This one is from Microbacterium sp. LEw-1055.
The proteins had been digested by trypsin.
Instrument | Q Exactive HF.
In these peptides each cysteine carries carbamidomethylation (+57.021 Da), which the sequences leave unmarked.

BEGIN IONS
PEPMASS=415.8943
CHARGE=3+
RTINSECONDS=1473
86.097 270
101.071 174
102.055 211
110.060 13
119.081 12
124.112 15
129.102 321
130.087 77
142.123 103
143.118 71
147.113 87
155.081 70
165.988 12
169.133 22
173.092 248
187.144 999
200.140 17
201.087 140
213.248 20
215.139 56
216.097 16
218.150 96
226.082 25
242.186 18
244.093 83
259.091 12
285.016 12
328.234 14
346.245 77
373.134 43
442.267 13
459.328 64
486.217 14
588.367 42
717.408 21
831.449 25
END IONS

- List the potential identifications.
  TIAENEELKAK
Certainty: firm
Runners-up: none

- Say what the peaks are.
  187.144 a2, 129.102 y1-H2O, 86.097 imm L/I, 173.092 AE-CO internal, 102.055 imm E, 201.087 AE internal, 218.150 y2, 147.113 y1, 244.093 EN internal, 130.087 y1-NH3, 346.245 y3, 459.328 y4, 215.139 b2, 373.134 ENE internal, 588.367 y5, 831.449 y7, 226.082 EN-H2O internal, 717.408 y6, 242.186 LK internal, 200.140 y2-H2O, 216.097 EN-CO internal, 486.217 NEEL internal, 328.234 y3-H2O, 442.267 ELKA internal, 259.091 EE internal

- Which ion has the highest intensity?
  That's a2 at m/z 187.144, in other words the first 2 residues (TI), charge 1+, minus CO.

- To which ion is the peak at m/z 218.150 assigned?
  The signal at m/z 218.150 corresponds to y2, namely the last 2 residues (AK), charge 1+.

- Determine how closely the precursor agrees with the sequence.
  Calculation gives m/z 415.8944, hence an error of -0.1 ppm.